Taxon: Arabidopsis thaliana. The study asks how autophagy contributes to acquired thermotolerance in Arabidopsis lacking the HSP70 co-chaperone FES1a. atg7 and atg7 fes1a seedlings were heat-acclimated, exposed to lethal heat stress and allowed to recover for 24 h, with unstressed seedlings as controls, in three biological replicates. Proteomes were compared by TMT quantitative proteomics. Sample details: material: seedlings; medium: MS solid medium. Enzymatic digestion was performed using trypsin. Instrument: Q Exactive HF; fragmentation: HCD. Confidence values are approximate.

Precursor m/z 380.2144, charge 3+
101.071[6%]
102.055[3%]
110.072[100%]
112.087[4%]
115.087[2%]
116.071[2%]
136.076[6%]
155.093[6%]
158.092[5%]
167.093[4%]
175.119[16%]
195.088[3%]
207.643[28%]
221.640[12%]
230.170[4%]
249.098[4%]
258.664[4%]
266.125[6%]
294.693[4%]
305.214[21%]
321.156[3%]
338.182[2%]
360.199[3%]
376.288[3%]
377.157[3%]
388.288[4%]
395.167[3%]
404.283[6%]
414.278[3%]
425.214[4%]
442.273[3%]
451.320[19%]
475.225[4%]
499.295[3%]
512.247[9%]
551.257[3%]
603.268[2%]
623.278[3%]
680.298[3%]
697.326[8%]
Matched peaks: 451.320 (y1) | 294.693 (y2++) | 266.125 (b2) | 395.167 (b3) | 551.257 (b5) | 249.098 (b2-NH3) | 377.157 (b3-H2O) | 167.093 (internal-GH-CO) | 195.088 (internal-GH) | 101.071 (Imm-Q) | 102.055 (Imm-E) | 110.072 (Imm-H) | 305.214 (tag ion)
Shortlist:
1. HQEVGHK(tmtpro) (0.95)
Modifications: a TMTpro tag on K7
Formula: C43[13C]7H80N14[15N]2O14
Calculated monoisotopic mass: 1137.6215 Da
Error: -0.2 ppm
Matched intensity: 54%
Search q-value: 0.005
Precursor neutral mass: 1137.621 Da
Residues whose order the peaks leave open: H1-Q2, V4-G5